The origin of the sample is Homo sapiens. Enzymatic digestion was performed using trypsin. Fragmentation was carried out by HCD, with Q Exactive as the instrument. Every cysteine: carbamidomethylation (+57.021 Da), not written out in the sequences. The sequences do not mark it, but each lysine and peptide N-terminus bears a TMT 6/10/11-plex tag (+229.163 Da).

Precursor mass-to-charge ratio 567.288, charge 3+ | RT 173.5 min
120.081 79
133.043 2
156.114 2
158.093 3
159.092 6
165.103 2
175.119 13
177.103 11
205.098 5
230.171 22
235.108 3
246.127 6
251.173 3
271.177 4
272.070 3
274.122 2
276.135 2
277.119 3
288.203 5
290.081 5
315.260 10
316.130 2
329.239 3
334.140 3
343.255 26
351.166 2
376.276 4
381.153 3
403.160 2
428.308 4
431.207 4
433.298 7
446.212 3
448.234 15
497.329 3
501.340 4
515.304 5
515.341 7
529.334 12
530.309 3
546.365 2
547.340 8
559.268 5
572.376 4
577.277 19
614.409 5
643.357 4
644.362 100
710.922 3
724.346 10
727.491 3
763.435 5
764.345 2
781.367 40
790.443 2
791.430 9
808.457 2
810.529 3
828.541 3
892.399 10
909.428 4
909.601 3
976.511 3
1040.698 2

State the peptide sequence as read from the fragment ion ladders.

The precursor has m/z 567.288 and charge 3+, which gives a neutral mass of 1698.842 Da.

Reading the y ions from the C-terminus, with water plus a proton (19.018) as the start:
y1 175.119: +156.101 = R
y2 288.203: +113.084 = L/I
y3 448.234: +160.031 = C(+57.02)
y4 577.277: +129.043 = E
y5 724.346: +147.069 = F
y6 781.367: +57.021 = G
y7 909.428: +128.061 = Q
Beyond the last y ion, up to the whole peptide (MH+): 790.42 = a gap of unknown composition

The b ladder begins at 1.007 (a proton) and is read from the N-terminus:
b1 343.255: +342.248 = L/I with the terminal +229.16
b2 529.334: +186.079 = W
b3 644.362: +115.028 = D
b4 791.430: +147.068 = F
b6 976.511: +185.081 = perhaps A + N, or G + Q (order unknown)

The spectrum matches LWDFQGFECIR, whose calculated mass is 1698.839 Da. The ladders do not distinguish L from I.

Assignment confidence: high
Assignments: 175.12 y1+ | 288.20 y2+ | 448.23 y3+ | 577.28 y4+ | 724.35 y5+ | 781.37 y6+ | 909.43 y7+ | 343.26 b1+ | 529.33 b2+ | 644.36 b3+ | 791.43 b4+ | 976.51 b6+ | 158.09 y1-NH3+ | 271.18 y2-NH3+ | 431.21 y3-NH3+ | 559.27 y4-H2O+ | 764.35 y6-NH3+ | 892.40 y7-NH3+ | 446.21 y7-H2O++ | 315.26 a1+ | 501.34 a2+ | 763.44 a4+ | 177.10 internal GF-CO | 205.10 internal GF | 246.13 internal CI-CO | 272.07 internal EC-H2O | 274.12 internal CI | 276.14 internal FQ | 277.12 internal FE | 290.08 internal EC | 316.13 internal GFE-H2O | 334.14 internal GFE | 120.08 F immonium | 133.04 C(cam) immonium | 159.09 W immonium | 230.17 tag ion